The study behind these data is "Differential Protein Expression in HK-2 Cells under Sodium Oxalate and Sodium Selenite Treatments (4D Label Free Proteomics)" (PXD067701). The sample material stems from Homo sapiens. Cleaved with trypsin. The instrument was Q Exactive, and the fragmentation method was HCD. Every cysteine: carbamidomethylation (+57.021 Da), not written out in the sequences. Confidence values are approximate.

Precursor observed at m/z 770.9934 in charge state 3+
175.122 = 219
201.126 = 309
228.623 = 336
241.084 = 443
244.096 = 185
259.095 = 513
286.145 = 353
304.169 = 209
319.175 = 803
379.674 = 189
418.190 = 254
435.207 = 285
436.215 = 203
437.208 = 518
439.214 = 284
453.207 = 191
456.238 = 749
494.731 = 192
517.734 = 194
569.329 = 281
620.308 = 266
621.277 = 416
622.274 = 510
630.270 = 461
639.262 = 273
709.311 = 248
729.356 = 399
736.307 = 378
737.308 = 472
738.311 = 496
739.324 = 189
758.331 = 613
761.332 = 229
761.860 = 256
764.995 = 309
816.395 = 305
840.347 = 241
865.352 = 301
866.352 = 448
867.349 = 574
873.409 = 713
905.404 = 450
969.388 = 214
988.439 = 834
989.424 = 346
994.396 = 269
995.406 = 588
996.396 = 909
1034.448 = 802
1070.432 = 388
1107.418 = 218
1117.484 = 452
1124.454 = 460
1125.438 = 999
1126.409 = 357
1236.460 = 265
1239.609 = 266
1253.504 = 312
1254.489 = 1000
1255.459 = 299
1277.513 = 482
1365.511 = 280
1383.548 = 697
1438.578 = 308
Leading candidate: TCRPDQFECEDGSCIHGSR 99%
Mods: only the fixed ones; Formula: C90H139N31O35S3; Theoretical neutral mass: 2309.9212 Da; Error: +16.1 ppm; Backbone bonds with an ion: 15 of 18; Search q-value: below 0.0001; Taxon: Homo sapiens; Observed mass: 2309.958 Da; Order not fixed by the main ion series: C2-R3, P4-D5, G17-S18
Assigned peaks: y1 = 175.122, y3 = 319.175, y4 = 456.238, y4(2+) = 228.623, y5 = 569.329, y6 = 729.356, y7 = 816.395, y8 = 873.409, y8(2+) = 437.208, y9 = 988.439, y9(2+) = 494.731, y10 = 1117.484, y11 = 1277.513, y11(2+) = 639.262, y18(3+) = 737.308, b3 = 418.190, b5 = 630.270, b6 = 758.331, b6(2+) = 379.674, b7 = 905.404, b7(2+) = 453.207, b8 = 1034.448, b8(2+) = 517.734, y4-17 = 439.214, prec-18(3+) = 764.995